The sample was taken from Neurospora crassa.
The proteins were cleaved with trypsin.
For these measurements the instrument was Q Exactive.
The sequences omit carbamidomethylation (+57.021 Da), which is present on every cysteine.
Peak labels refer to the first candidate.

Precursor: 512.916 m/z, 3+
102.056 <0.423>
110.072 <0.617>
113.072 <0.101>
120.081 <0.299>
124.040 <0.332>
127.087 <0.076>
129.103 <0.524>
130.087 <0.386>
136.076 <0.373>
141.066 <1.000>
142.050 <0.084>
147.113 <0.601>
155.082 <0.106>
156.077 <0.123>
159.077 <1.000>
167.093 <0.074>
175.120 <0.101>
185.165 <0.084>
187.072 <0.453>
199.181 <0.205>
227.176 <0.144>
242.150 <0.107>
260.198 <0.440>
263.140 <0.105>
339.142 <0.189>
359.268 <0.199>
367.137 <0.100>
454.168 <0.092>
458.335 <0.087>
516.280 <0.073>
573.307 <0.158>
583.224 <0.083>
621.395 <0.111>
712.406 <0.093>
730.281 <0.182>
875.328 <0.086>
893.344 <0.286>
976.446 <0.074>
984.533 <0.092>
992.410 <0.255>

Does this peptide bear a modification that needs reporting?
None.

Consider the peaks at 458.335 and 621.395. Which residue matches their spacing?
For a gap of 163.060, the match is tyrosine (Y), with residue mass 163.063.

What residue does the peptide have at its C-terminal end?
K = lysine.

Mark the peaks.
147.11 -> y1, 260.20 -> y2, 359.27 -> y3, 458.34 -> y4, 621.40 -> y5, 984.53 -> y8, 187.07 -> b2, 129.10 -> y1-18, 130.09 -> y1-17, 159.08 -> a2, 263.14 -> int YV, 339.14 -> int GGHS, 367.14 -> int DGGH, 102.06 -> imm E, 110.07 -> imm H, 120.08 -> imm F, 136.08 -> imm Y

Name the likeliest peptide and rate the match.
1. GEDGGHSFEYVVLK | very high, 99%

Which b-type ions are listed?
b2.

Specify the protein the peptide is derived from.
Threonine synthase (NCU03425, Q1K5C3), residues 28 to 41.